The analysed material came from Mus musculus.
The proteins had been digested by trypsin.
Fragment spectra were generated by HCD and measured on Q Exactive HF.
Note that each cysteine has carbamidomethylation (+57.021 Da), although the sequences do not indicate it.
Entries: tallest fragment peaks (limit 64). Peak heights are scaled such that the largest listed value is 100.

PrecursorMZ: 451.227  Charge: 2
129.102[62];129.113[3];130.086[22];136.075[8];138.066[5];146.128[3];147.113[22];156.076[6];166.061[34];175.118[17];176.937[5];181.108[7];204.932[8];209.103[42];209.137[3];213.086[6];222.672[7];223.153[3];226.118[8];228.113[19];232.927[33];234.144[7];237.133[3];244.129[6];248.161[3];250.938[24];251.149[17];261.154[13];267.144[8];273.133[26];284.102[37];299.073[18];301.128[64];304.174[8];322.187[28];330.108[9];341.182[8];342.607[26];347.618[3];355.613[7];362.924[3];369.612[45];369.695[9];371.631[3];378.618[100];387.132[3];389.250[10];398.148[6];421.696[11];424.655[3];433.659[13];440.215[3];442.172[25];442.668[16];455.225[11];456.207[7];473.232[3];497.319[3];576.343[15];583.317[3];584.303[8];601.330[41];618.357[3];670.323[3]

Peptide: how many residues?
Length: 7 residues.

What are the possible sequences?
YHPDKNK [firm]

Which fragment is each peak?
| m/z | ion |
|---|---|
| 129.102 | y1-18 |
| 130.086 | y1-17 |
| 136.075 | Imm-Y |
| 147.113 | y1 |
| 244.129 | y2-17 |
| 261.154 | y2 |
| 273.133 | a2 |
| 301.128 | b2 |
| 341.182 | int PDK |
| 369.695 | y6^2+ |
| 389.250 | y3 |
| 455.225 | int PDKN |
| 583.317 | y5-18 |
| 584.303 | y5-17 |
| 601.330 | y5 |

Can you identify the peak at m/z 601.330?
The peak at m/z 601.330 comes from y5, that is, the last 5 residues (PDKNK), charge 1+.